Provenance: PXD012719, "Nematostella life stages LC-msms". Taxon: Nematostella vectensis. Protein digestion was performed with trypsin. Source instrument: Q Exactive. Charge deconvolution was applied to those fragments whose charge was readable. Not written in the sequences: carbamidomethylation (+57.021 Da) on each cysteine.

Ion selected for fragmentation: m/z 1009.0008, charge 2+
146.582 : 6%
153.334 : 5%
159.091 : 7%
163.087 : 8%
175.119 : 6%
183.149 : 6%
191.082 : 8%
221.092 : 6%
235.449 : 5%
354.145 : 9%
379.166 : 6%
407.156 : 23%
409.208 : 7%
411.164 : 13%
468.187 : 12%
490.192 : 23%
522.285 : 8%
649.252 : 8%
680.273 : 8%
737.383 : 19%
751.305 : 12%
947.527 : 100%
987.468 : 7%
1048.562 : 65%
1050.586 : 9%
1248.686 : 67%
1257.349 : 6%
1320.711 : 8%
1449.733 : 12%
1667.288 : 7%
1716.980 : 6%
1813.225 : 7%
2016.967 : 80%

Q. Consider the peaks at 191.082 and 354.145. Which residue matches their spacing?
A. Here the gap is 163.063, a match for tyrosine (Y) with its residue mass of 163.063.

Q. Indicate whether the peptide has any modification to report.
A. Yep: carbamylation on the N-terminus.

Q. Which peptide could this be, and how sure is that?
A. (+43.01)-FYGGETASLTPLSQLFDK
Conf.: 90%
Runners-up: none

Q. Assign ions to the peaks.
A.
- a1, 163.087
- b1, 191.082
- internal-YG, 221.092
- b2, 354.145
- internal-YGGE, 407.156
- y3, 409.208
- b3, 411.164
- b4, 468.187
- y4, 522.285
- b6-H2O, 680.273
- y6, 737.383
- b7-H2O, 751.305
- y8, 947.527
- y9, 1048.562
- y11, 1248.686

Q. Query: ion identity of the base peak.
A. The signal at m/z 947.527 is annotated y8: the last 8 residues (PLSQLFDK), charge 1+.

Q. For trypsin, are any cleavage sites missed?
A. Missed sites: 0.

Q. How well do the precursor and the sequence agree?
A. The error is +1.5 ppm, given a calculated m/z of 1008.9993.

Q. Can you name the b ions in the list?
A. b1, b2, b3 and b4.